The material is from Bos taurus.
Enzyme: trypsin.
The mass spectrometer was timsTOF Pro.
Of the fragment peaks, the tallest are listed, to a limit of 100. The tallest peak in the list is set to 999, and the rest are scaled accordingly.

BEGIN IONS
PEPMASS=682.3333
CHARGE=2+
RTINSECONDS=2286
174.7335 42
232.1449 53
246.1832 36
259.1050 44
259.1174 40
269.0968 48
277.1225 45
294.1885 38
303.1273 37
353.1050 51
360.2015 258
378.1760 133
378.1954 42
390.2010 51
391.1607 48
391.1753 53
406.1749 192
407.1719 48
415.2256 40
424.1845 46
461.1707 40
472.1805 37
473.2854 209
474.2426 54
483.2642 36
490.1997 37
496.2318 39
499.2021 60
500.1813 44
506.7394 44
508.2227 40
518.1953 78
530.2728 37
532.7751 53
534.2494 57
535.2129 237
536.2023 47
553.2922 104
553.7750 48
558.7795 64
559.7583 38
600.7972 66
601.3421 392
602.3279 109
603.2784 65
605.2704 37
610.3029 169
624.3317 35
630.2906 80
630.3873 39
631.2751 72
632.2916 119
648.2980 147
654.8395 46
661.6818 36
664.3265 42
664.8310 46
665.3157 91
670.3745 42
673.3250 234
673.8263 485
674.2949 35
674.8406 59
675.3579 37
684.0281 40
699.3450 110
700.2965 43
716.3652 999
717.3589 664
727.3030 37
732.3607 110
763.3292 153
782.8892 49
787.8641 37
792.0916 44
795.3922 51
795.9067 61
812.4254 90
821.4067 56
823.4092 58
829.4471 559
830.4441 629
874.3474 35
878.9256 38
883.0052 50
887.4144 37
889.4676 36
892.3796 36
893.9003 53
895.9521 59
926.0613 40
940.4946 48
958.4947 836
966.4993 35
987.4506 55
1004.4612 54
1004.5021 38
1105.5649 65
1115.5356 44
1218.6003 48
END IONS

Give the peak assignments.
232.1449	y2
360.2015	y3
473.2854	y4
601.3421	y5
716.3652	y6
829.4471	y7
415.2256	y7²⁺
958.4947	y8
1105.5649	y9
553.2922	y9²⁺
610.3029	y10²⁺
259.1050	b3
406.1749	b4
535.2129	b5
648.2980	b6
763.3292	b7
1004.4612	b9
699.3450	y6-NH3
812.4254	y7-NH3
940.4946	y8-H2O
518.1953	b5-NH3
630.2906	b6-H2O
631.2751	b6-NH3
874.3474	b8-NH3
987.4506	b9-NH3
378.1760	a4
673.3250	parent-H2O²⁺
673.8263	parent-NH3²⁺
390.2010	int. FQ(deam)L
391.1607	int. NFQ(deam)

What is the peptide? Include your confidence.
GSNFQ(deam)LDQLQGR, probability 99%

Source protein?
Lactotransferrin (LTF, P24627), residues 120 to 131; it is shared, with other genes numbering 6.